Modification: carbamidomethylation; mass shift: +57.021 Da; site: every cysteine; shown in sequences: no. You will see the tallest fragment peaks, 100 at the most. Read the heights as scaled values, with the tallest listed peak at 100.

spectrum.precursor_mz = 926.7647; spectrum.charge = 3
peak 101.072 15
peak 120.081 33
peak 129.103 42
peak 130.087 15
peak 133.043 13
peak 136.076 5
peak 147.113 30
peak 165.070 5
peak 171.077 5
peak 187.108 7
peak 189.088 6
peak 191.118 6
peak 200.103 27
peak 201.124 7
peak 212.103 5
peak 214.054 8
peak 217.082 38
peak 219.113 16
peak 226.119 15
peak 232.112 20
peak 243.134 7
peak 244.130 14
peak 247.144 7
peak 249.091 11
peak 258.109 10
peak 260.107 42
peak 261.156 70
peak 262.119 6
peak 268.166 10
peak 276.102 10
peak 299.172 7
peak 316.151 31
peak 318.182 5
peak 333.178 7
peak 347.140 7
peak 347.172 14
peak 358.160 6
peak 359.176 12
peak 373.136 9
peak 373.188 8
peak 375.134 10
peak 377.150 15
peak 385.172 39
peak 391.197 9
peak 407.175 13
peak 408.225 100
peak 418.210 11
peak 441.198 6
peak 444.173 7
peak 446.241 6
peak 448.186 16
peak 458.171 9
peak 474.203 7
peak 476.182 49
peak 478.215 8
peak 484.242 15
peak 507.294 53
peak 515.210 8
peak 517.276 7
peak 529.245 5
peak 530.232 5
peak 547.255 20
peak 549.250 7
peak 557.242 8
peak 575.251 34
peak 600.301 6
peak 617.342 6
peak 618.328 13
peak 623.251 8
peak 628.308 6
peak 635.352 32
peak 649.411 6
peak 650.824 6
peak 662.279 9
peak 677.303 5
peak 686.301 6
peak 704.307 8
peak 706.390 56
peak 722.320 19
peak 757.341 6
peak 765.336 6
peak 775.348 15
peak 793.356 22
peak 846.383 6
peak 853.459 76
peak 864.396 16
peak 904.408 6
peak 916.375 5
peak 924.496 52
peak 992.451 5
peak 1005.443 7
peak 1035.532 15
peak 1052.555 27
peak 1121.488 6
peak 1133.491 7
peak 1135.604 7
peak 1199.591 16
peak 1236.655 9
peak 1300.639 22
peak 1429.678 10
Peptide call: TDVCVFAAQEDLETM[+15.9949]QAFAQVFNK
Posterior probability: 0.99
Mods: oxidation on M15
Chemical formula: C121H184N30O41S2
Monoisotopic mass: 2777.2677 Da
Mass error: +1.7 ppm
Explained intensity: 83%
Species: Homo sapiens
Peak identities: 101.072: Q immonium, 120.081: F immonium, 129.103: y1-H2O, 130.087: y1-NH3, 133.043: C(cam) immonium, 147.113: y1, 189.088: a2, 191.118: int. FA-CO, 200.103: int. AQ, 217.082: b2, 219.113: int. FA, 232.112: int. VC-CO, 243.134: int. LE, 244.130: y2-NH3, 247.144: int. VF, 249.091: int. TM[+15.9949], 258.109: int. QE, 260.107: int. VC, 261.156: y2, 262.119: int. FN, 276.102: int. M[+15.9949]Q, 299.172: int. AQV, 316.151: b3, 318.182: y5 2+, 347.140: int. M[+15.9949]QA, 347.172: int. QAF, 358.160: int. EDL, 359.176: int. VCV, 373.136: int. QED, 375.134: int. DVC, 377.150: int. TM[+15.9949]Q, 391.197: y3-NH3, 407.175: int. CVF, 408.225: y3, 418.210: int. FAAQ, 444.173: int. AQED, 446.241: int. FAQV, 448.186: a4, 458.171: b4-H2O, 474.203: int. DVCV, 476.182: b4, 478.215: int. CVFA, 507.294: y4, 547.255: a5, 557.242: b5-H2O, 575.251: b5, 600.301: y10 2+, 618.328: y5-NH3, 635.352: y5, 650.824: y11 2+, 704.307: b6-H2O, 706.390: y6, 722.320: b6, 775.348: b7-H2O, 793.356: b7, 846.383: b8-H2O, 853.459: y7, 864.396: b8, 924.496: y8, 992.451: b9, 1035.532: y9-NH3, 1052.555: y9, 1121.488: b10, 1199.591: y10, 1300.639: y11, 1429.678: y12

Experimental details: Origin (species): Homo sapiens. Sample conditions: material: saliva; clinical group: healthy; fraction: 1. Proteolysis was carried out with trypsin. The technique used to fragment the peptides was HCD.